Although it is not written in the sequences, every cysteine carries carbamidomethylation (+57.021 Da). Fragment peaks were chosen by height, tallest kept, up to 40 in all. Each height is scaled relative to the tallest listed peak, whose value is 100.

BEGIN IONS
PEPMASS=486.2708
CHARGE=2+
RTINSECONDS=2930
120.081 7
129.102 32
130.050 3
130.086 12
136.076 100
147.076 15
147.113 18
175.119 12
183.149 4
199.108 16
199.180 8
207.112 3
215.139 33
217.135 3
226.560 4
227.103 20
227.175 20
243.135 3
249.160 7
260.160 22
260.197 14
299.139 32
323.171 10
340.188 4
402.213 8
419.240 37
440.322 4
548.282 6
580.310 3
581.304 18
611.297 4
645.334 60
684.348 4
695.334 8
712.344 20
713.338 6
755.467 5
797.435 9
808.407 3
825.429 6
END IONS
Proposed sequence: (-17.03)-QRIAEMIK, probability 0.90
Calculated monoisotopic mass: 970.5270 Da | Cleavages seen: 3 of 7 | Precursor neutral mass: 970.527 Da
What each peak is: y1-18 129.102 | b6 712.344 | b5 581.304 | y1 147.113 | y2 260.197 | y1-17 130.086 | a7 797.435 | b7 825.429 | a6 684.348 | b7-17 808.407

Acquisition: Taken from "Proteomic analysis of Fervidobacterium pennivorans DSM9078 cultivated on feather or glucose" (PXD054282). Material from Fervidobacterium pennivorans DSM 9078 was analysed. The sample: strain: DSM 9078; genome: CP003260. Protease used: trypsin. Analysis was carried out on Orbitrap Exploris 480.